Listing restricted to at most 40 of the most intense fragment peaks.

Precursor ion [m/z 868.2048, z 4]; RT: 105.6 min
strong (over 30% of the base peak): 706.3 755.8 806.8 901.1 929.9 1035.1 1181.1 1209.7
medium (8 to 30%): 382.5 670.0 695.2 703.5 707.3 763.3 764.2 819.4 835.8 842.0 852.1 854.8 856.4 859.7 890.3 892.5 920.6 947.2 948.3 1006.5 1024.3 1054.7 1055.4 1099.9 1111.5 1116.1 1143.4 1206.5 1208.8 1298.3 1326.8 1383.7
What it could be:
* [+229.1629]-TTGIVMDSGDGVTH[+57.0215]TVPIYEGYALPHAILR (35%)
Observed mass: 3468.790 Da
Interpreted peaks:
y(17)+++: 670.0
y(18)+++: 703.5
y(6): 706.3
y(6) iso1: 707.3
y(20)+++: 755.8
y(14)++ or y(22)-H2O+++: 806.8
y(7): 819.4
y(23)+++: 842.0
y(15)++: 856.4
y(8): 890.3
b(16)-H2O++: 920.6
b(16)++: 929.9
b(7): 947.2
a(8): 1006.5
y(18)++: 1054.7
b(19)++: 1116.1
b(20)++ or y(21)-H2O++: 1181.1
b(10): 1206.5
b(21)++: 1208.8

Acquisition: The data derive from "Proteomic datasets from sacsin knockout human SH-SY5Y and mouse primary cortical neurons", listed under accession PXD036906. Sample origin: Mus musculus. For digestion, trypsin was used. Which fragmentation method? CID. Fragments were measured at unit resolution, so match them within 0.5 m/z.